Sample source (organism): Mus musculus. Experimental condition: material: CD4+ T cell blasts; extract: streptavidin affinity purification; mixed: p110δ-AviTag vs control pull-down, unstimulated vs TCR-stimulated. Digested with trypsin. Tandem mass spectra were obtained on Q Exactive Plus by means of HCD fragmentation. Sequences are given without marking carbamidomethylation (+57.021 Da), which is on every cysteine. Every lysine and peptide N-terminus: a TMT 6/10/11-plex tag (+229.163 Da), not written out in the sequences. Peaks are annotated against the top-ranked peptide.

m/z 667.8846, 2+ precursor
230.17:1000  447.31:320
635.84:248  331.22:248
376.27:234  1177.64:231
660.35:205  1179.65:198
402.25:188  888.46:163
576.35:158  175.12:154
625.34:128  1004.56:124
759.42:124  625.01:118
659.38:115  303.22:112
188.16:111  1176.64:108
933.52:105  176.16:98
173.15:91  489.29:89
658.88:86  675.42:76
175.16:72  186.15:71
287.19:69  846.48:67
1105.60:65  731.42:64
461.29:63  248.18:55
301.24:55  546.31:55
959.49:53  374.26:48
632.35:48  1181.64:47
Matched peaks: 376.27: y1, 447.31: y2, 576.35: y3, 675.42: y4, 846.48: y6, 933.52: y7, 1004.56: y8, 331.22: b1, 402.25: b2, 489.29: b3, 546.31: b4, 660.35: b5, 759.42: b6, 888.46: b7, 959.49: b8, 303.22: a1, 374.26: a2, 461.29: a3, 632.35: a5, 731.42: a6, 658.88: p-H2O²⁺, 659.38: p-NH3²⁺, 230.17: whole tag
Peptide: TASGNVEAK
Reliability: 0.99
Modifications: only the fixed ones
Molecular formula: C51[13C]8H101N13[15N]2O19
Theoretical neutral mass: 1333.7607 Da
Mass error: -4.5 ppm
Share of listed intensity explained: 66%
Cleavages seen: 8 of 8
Protein: Metastasis-associated protein MTA3 (Mta3, Q924K8)
Taxon: Mus musculus